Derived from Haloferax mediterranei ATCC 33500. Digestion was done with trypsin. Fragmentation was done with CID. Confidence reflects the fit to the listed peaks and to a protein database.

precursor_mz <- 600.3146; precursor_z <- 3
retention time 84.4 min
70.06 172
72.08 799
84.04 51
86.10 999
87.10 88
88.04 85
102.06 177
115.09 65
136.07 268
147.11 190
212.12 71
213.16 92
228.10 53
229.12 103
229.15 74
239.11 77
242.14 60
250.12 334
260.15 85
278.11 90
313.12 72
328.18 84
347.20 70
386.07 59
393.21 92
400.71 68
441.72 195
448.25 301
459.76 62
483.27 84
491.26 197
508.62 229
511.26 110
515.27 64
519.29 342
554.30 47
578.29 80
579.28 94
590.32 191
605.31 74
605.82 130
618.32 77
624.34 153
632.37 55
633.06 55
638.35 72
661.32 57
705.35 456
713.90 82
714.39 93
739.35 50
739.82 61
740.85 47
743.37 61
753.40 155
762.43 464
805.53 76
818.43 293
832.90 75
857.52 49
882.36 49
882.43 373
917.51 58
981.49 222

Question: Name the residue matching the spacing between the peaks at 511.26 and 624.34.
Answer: That is a gap of 113.08, so it matches leucine or isoleucine (L/I) (residue mass 113.08).

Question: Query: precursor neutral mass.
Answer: Result 1797.922 Da; calc: (m/z − 1.00728) × 3.

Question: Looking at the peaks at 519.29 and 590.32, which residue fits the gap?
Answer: The spacing of 71.03 matches alanine (A), whose residue mass is 71.04.

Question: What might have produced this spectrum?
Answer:
1. ARPDALEEVLDAATTAR [0.99]

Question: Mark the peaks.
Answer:
mz,ion
347.20,y3
448.25,y4
519.29,y5
260.15,y5^2
590.32,y6
705.35,y7
818.43,y8
917.51,y9
511.26,b5
624.34,b6
753.40,b7
882.43,b8
441.72,b8^2
981.49,b9
491.26,b9^2
605.31,b11^2
515.27,y10-NH3^2
483.27,a5
213.16,VL internal
70.06,Imm-P
72.08,Imm-V
84.04,Imm-E-H2O
86.10,Imm-L/I
88.04,Imm-D
102.06,Imm-E

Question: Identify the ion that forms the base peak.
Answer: Peak at m/z 86.10, assigned Imm-L/I: the immonium ion of leucine or isoleucine.

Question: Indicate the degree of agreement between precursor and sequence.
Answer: Calculated m/z 600.3146 implies an error of -0.1 ppm.

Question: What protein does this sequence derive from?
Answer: Aldehyde dehydrogenase (gabD2, I3R7V3), residues 103 to 119.